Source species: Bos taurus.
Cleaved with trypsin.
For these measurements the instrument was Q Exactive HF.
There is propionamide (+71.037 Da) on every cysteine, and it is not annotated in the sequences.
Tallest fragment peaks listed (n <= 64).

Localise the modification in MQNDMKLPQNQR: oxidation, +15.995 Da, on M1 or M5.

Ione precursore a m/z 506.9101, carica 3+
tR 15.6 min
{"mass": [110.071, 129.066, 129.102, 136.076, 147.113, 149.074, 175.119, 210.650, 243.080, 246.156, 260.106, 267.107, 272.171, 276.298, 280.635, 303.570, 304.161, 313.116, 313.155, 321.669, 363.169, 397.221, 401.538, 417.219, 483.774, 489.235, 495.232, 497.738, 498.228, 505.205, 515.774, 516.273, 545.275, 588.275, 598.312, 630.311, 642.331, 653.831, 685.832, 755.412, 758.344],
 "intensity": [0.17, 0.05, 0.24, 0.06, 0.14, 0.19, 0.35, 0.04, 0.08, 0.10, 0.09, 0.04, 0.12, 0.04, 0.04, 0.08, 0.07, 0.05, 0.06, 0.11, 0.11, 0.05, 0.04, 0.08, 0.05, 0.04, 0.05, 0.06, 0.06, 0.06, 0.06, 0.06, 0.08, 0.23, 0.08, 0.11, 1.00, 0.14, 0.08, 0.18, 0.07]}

Site assignment: M5 (MQNDM[+15.9949]KLPQNQR). ion(s): b(2) at 260.106, y(8)²⁺ at 515.774 and y(10)²⁺ at 630.311 | fits: M5 | does not fit: M1.

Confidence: almost certain
Fragment ions:
* 175.119 = y(1)
* 417.219 = y(3)
* 545.275 = y(4)
* 642.331 = y(5)
* 321.669 = y(5)²⁺
* 755.412 = y(6)
* 515.774 = y(8)²⁺
* 630.311 = y(10)²⁺
* 260.106 = b(2)
* 313.155 = y(5)-NH3²⁺
* 483.774 = y(8)-CH4SO²⁺
* 598.312 = y(10)-CH4SO²⁺
* 685.832 = y(11)-NH3²⁺
* 243.080 = b(2)-NH3
* 505.205 = int. NDM[+15.9949]K
* 516.273 = y(8)²⁺ 13C